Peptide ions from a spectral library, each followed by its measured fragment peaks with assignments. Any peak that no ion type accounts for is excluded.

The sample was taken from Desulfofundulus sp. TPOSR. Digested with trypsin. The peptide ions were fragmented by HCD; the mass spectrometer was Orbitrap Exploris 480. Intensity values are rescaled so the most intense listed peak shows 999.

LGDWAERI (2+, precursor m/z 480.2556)
846.4155 [999] y7, 828.4082 [65] b7, 789.3937 [394] y6, 772.3638 [15] y6-NH3, 771.3803 [15] y6-H2O, 674.3660 [546] y5
543.2679 [17] int WAER, 488.2853 [512] y4, 472.2211 [20] b4, 471.2496 [42] precursor-H2O 2+, 444.2277 [44] a4, 430.1733 [25] int GDWA
417.2471 [107] y3, 414.7054 [17] b7 2+, 337.6867 [19] y5 2+, 329.1747 [29] y5-NH3 2+, 302.1159 [36] int DW, 288.2045 [74] y2
286.1409 [180] b3, 274.1204 [70] int DW-CO, 271.1787 [18] y2-NH3, 171.1137 [192] b2, 159.0924 [154] imm W, 143.1188 [125] a2
132.1030 [20] y1, 102.0558 [31] imm E
P(correct): 0.99

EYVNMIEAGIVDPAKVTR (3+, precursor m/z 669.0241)
1255.7048 [253] y12, 1126.6436 [488] y11, 1055.6334 [323] y10, 885.5163 [570] y8, 857.4795 [226] y16 2+ isotope, 856.9807 [143] y16 2+
786.4587 [384] y7, 750.4266 [304] y14 2+, 684.8978 [514] y13 2+, 671.4247 [999] y6, 628.3564 [639] y12 2+, 619.2471 [121] b5-H2O
563.8334 [449] y11 2+, 528.3180 [295] y10 2+, 488.2189 [286] b4-H2O, 374.1754 [123] b3-H2O, 359.1780 [119] int NMI, 345.1602 [127] int VNM
336.2162 [131] y6 2+, 293.1140 [471] b2, 275.1036 [150] b2-H2O, 265.1186 [732] a2, 175.1198 [421] y1, 136.0762 [954] imm Y
104.0534 [297] imm M, 102.0554 [257] a1
P(correct): 0.99

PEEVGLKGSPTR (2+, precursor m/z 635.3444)
1172.6312 [121] y11, 1095.5704 [24] b11, 815.4763 [999] y8, 810.4330 [36] b8, 758.4565 [169] y7, 753.4186 [50] b7
645.3707 [479] y6, 626.3403 [164] precursor-H2O 2+, 625.3229 [102] b6, 597.3229 [121] a6, 586.8195 [265] y11 2+, 517.2753 [592] y5
512.2399 [143] b5, 494.2287 [27] b5-H2O, 484.2429 [32] a5, 460.2542 [73] y4, 455.2170 [222] b4, 427.2186 [143] a4
408.2422 [109] y8 2+, 373.2210 [75] y3, 358.1628 [39] int EEV, 323.1915 [23] y6 2+, 185.0933 [81] int SP, 175.1191 [125] y1
171.1143 [22] int GL, 143.1178 [28] int GL-CO
P(correct): 0.99

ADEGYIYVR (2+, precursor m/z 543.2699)
1014.4966 [149] y8, 899.4667 [520] y7, 881.4547 [120] y7-H2O, 770.4235 [999] y6, 753.4004 [18] y6-NH3, 713.4023 [358] y5
550.3374 [638] y4, 536.1971 [30] b5, 508.2079 [60] a5, 437.2524 [607] y3, 420.2239 [61] y3-NH3, 373.1376 [43] b4
355.1277 [54] b4-H2O, 350.1372 [48] int EGY, 334.1765 [26] int GYI, 332.1278 [26] int EGY-H2O, 316.1147 [34] b3, 302.0999 [87] int DEG
298.1056 [21] b3-H2O, 288.1196 [20] a3, 284.0888 [23] int DEG-H2O, 277.1559 [36] int YI, 275.6734 [16] y4 2+, 274.1898 [112] y2
263.1404 [17] int YV, 257.1628 [39] y2-NH3, 249.1616 [40] int YI-CO, 245.0783 [112] int DE, 221.0937 [21] int GY, 217.0829 [71] int DE-CO
193.0985 [17] int GY-CO, 187.0723 [548] b2, 175.1198 [233] y1, 169.0618 [29] b2-H2O, 159.0773 [280] a2, 158.0943 [17] y1-NH3
136.0763 [176] imm Y, 102.0554 [229] imm E
P(correct): 0.99

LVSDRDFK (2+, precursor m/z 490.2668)
866.4418 [273] y7, 848.4327 [41] y7-H2O, 833.4195 [54] b7, 805.4279 [39] a7, 767.3720 [999] y6, 749.3608 [105] y6-H2O
686.3499 [451] b6, 680.3392 [44] y5, 571.3285 [13] b5, 565.3137 [66] y4, 481.7561 [17] precursor-NH3 2+, 481.2609 [28] precursor-H2O 2+
474.1950 [34] int SDRD, 433.7241 [92] y7 2+, 384.1900 [45] y6 2+, 359.1710 [12] int SDR, 294.1829 [298] y2, 276.1720 [31] y2-H2O
213.1607 [125] b2, 185.1657 [564] a2, 147.1136 [117] y1, 130.0869 [59] y1-NH3, 129.1029 [148] y1-H2O, 120.0815 [28] imm F
P(correct): 0.99